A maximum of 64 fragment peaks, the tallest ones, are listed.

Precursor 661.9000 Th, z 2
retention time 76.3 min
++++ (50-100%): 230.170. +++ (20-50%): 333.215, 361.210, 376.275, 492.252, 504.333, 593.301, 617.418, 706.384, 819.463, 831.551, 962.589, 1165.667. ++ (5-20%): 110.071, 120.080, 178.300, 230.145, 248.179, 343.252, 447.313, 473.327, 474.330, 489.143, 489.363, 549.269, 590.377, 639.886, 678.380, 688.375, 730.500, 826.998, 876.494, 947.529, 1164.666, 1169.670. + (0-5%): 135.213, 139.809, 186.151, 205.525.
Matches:
- (+229.16)-MMTILGAK(+229.16) [very high]
Calculated monoisotopic mass: 1321.7867 Da; Intensity explained: 72%; Bonds covered: 7 of 7; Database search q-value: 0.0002
Peak assignments:
230.17 intact tag
333.22 a1+
361.21 b1+
376.28 y1+
447.31 y2+
492.25 b2+
504.33 y3+
593.30 b3+
617.42 y4+
688.38 b4-H2O+
706.38 b4+
730.50 y5+
819.46 b5+
831.55 y6+
876.49 b6+
947.53 b7+
962.59 y7+

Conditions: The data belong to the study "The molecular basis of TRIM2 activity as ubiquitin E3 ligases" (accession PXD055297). Organisms in this study: Homo sapiens and Mus musculus. Recorded for this sample: method: TMT isobaric labelling, high pH reversed-phase fractionation, nanoLC-MS/MS DDA; fraction: fraction 7. The protease used was trypsin. Fragment ions were generated by HCD.